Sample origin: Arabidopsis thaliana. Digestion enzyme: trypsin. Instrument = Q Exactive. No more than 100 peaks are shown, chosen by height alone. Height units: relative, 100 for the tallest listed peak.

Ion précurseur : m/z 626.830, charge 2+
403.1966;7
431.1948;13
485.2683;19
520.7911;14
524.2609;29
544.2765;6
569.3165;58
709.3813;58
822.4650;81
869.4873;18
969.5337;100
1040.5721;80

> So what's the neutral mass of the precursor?
1251.645 Da, from (m/z − 1.00728) × 2.

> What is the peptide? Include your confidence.
- DPAFLK(+57.02)WYR	90%

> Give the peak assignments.
a(4) 403.1966
b(4) 431.1948
y(6)(2+) 485.2683
y(7)(2+) 520.7911
y(3) 524.2609
b(5) 544.2765
y(8)(2+) 569.3165
y(4) 709.3813
y(5) 822.4650
y(6) 969.5337
y(7) 1040.5721

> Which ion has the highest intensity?
At m/z 969.5337: y(6), corresponding to the last 6 residues (FLKWYR), charge 1+.

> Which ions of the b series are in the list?
b4 and b5.